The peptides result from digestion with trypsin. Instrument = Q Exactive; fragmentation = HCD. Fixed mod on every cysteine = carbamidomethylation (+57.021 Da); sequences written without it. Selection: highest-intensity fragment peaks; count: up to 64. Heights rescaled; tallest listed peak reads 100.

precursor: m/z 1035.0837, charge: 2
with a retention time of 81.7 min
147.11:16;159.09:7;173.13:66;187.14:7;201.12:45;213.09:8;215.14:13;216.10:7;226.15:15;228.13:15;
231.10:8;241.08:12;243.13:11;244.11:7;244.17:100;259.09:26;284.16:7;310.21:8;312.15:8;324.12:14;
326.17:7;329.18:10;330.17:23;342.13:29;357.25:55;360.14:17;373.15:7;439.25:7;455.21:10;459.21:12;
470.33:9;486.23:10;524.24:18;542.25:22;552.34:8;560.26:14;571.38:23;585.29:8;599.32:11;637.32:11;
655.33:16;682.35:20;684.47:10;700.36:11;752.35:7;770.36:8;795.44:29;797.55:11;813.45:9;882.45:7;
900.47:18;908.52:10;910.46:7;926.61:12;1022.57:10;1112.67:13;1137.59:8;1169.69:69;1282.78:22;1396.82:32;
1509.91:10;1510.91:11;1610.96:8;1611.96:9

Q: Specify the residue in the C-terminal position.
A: Lysine, i.e. K.

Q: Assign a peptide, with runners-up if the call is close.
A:
- SIEETLNLGWELLTILPK (confidence 99%)

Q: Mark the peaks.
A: 244.17 is y2; 1169.69 is y10; 173.13 is a2; 357.25 is y3; 201.12 is b2; 1396.82 is y12; 342.13 is EET-H2O internal; 259.09 is EE internal; 571.38 is y5; 330.17 is b3; 542.25 is b5-H2O; 1282.78 is y11; 900.47 is b8; 360.14 is EET internal; 147.11 is y1; 655.33 is b6-H2O; 226.15 is y2-H2O; 228.13 is LN internal; 560.26 is b5; 215.14 is TL internal; 1112.67 is y9; 241.08 is EE-H2O internal; 459.21 is b4; 1510.91 is y13 M+1; 243.13 is IE internal; 797.55 is y7; 1509.91 is y13; 684.47 is y6; 486.23 is LGWE internal; 329.18 is TLN internal; 470.33 is y4; 1611.96 is y14 M+1; 770.36 is b7-NH3; 231.10 is ET internal; 213.09 is ET-H2O internal; 1610.96 is y14; 312.15 is b3-H2O; 373.15 is GWE internal; 159.09 is imm W; 187.14 is TL-CO internal; 244.11 is GW internal

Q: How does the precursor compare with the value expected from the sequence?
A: With a calculated m/z of 1035.0801, the error comes to +3.5 ppm.

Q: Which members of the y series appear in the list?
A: y1, y2, y3, y4, y5, y6, y7, y9, y10, y11, y12, y13 and y14.

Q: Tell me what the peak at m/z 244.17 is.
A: The ion y2 accounts for m/z 244.17: the last 2 residues (PK), charge 1+.